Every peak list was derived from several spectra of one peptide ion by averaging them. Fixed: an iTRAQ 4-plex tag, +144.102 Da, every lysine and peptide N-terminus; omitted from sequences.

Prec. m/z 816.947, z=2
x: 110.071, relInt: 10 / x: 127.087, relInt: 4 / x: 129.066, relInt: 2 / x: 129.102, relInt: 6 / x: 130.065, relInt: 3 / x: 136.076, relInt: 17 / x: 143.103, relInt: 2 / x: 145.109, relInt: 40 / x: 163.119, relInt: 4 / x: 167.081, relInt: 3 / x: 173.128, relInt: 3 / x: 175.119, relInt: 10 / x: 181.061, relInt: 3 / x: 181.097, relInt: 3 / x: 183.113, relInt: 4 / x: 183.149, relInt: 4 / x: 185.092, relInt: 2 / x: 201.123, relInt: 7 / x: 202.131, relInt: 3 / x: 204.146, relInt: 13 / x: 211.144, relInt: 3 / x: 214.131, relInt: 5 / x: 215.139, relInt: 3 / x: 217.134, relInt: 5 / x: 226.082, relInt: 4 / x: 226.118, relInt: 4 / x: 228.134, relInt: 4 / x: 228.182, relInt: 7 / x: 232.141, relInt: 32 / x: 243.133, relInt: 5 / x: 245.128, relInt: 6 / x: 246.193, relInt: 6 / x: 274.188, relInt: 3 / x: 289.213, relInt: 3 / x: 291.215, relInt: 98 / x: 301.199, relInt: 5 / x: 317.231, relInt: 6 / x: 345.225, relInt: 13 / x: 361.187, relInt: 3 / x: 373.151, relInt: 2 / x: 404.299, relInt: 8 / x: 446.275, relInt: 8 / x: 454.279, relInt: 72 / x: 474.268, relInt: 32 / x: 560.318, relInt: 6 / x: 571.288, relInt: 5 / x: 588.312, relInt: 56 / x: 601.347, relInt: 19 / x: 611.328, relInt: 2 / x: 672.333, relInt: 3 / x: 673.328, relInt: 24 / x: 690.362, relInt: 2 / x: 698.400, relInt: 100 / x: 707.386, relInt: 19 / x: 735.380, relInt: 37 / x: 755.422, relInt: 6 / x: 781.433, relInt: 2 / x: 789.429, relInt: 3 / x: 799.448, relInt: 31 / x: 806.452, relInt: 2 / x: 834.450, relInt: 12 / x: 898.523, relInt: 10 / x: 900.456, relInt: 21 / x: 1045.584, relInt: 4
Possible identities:
1. SIENFVTPFYK | 99%
Formula: C73[13C]6H117N15[15N]2O20; Share of listed intensity explained: 80%; Cleavages seen: 10 of 10; Residues whose order the peaks leave open: none
Explained peaks:
x: 110.071, relInt: 10, ion: ? / x: 127.087, relInt: 4, ion: ? / x: 129.066, relInt: 2, ion: ? / x: 129.102, relInt: 6, ion: ? / x: 130.065, relInt: 3, ion: ? / x: 136.076, relInt: 17, ion: imm Y / x: 143.103, relInt: 2, ion: ? / x: 145.109, relInt: 40, ion: cleaved tag / x: 163.119, relInt: 4, ion: ? / x: 167.081, relInt: 3, ion: ? / x: 173.128, relInt: 3, ion: internal VT-CO / x: 175.119, relInt: 10, ion: ? / x: 181.061, relInt: 3, ion: ? / x: 181.097, relInt: 3, ion: ? / x: 183.113, relInt: 4, ion: internal VT-H2O / x: 183.149, relInt: 4, ion: ? / x: 185.092, relInt: 2, ion: ? / x: 201.123, relInt: 7, ion: internal VT / x: 202.131, relInt: 3, ion: ? / x: 204.146, relInt: 13, ion: a1 / x: 211.144, relInt: 3, ion: ? / x: 214.131, relInt: 5, ion: ? / x: 215.139, relInt: 3, ion: internal IE-CO / x: 217.134, relInt: 5, ion: internal PF-CO / x: 226.082, relInt: 4, ion: ? / x: 226.118, relInt: 4, ion: ? / x: 228.134, relInt: 4, ion: ? / x: 228.182, relInt: 7, ion: ? / x: 232.141, relInt: 32, ion: b1 / x: 243.133, relInt: 5, ion: internal IE / x: 245.128, relInt: 6, ion: internal PF / x: 246.193, relInt: 6, ion: ? / x: 274.188, relInt: 3, ion: y1-NH3 / x: 289.213, relInt: 3, ion: ? / x: 291.215, relInt: 98, ion: y1 / x: 301.199, relInt: 5, ion: ? / x: 317.231, relInt: 6, ion: a2 / x: 345.225, relInt: 13, ion: b2 / x: 361.187, relInt: 3, ion: internal NFV / x: 373.151, relInt: 2, ion: ? / x: 404.299, relInt: 8, ion: ? / x: 446.275, relInt: 8, ion: a3 / x: 454.279, relInt: 72, ion: y2 / x: 474.268, relInt: 32, ion: b3 / x: 560.318, relInt: 6, ion: a4 / x: 571.288, relInt: 5, ion: b4-NH3 / x: 588.312, relInt: 56, ion: b4 / x: 601.347, relInt: 19, ion: y3 / x: 611.328, relInt: 2, ion: ? / x: 672.333, relInt: 3, ion: ? / x: 673.328, relInt: 24, ion: ? / x: 690.362, relInt: 2, ion: ? / x: 698.400, relInt: 100, ion: y4 / x: 707.386, relInt: 19, ion: a5 / x: 735.380, relInt: 37, ion: b5 / x: 755.422, relInt: 6, ion: ? / x: 781.433, relInt: 2, ion: y5-H2O / x: 789.429, relInt: 3, ion: ? / x: 799.448, relInt: 31, ion: y5 / x: 806.452, relInt: 2, ion: a6 / x: 834.450, relInt: 12, ion: b6 / x: 898.523, relInt: 10, ion: y6 / x: 900.456, relInt: 21, ion: ? / x: 1045.584, relInt: 4, ion: y7

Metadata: Derived from Plasmodium falciparum. Tandem mass spectra were obtained by HCD.